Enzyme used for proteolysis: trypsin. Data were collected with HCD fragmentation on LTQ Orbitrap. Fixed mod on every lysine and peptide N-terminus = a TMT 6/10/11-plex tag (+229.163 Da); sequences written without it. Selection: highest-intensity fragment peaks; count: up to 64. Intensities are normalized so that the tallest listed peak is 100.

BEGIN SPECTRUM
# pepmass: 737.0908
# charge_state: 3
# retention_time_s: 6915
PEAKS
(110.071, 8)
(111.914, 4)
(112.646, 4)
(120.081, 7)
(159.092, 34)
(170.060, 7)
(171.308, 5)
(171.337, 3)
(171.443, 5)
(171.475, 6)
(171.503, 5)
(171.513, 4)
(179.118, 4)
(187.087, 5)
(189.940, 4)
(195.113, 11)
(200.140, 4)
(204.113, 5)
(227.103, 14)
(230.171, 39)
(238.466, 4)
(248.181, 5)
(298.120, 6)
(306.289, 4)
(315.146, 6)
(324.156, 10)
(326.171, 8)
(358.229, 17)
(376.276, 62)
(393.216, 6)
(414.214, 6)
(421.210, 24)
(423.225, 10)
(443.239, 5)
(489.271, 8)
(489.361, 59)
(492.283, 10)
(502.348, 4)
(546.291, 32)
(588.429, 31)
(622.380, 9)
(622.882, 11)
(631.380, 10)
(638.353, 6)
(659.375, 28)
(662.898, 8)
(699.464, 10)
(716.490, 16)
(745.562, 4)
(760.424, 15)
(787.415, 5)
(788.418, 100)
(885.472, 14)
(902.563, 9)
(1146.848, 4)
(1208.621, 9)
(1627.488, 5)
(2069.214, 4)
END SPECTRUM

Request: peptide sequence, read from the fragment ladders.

The precursor ion (m/z 737.0908, charge 3+) has a neutral mass of 2208.251 Da.

We read the y series from the C-terminus, starting from water plus a proton (19.018):
y1 376.276: +357.258 = K(+229.16)
y2 489.361: +113.085 = L/I
y3 588.429: +99.068 = V
y4 716.490: +128.061 = Q
y5 902.563: +186.073 = W
The whole peptide (MH+) lies 1306.69 above the last y ion, matching an open gap

Starting from a proton (1.007), the b series reads from the N-terminus:
b1 358.229: +357.222 = Q with the terminal +229.16
b2 489.271: +131.042 = M
b3 546.291: +57.020 = G
b4 659.375: +113.084 = L/I
b5 788.418: +129.043 = E
b6 885.472: +97.054 = P
b? 1208.621: +323.149 = a gap, perhaps H + W

b 1208.621 plus y 902.563 differs from the neutral mass plus two protons by 99.08 = V

Result: QMGLEP(323.149 Da)VWQVLK, incomplete where a mass is shown. Any L could be I.

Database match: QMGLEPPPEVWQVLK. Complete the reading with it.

The gap of 323.149 is PPE, calculated 323.148.
Peptide mass: 2208.238 Da (calculated).

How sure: confident
What each peak is: 376.276 (y1+) | 489.361 (y2+) | 588.429 (y3+) | 716.490 (y4+) | 902.563 (y5+) | 662.898 (y9++) | 358.229 (b1+) | 489.271 (b2+) | 546.291 (b3+) | 659.375 (b4+) | 788.418 (b5+) | 885.472 (b6+) | 1208.621 (b9+) | 699.464 (y4-NH3+) | 631.380 (a4+) | 760.424 (a5+) | 195.113 (int(PP)) | 227.103 (int(EP)) | 315.146 (int(WQ)) | 324.156 (int(EPP)) | 326.171 (int(PEV)) | 414.214 (int(VWQ)) | 421.210 (int(EPPP)) | 423.225 (int(PPEV)) | 159.092 (W immonium) | 230.171 (cleaved tag)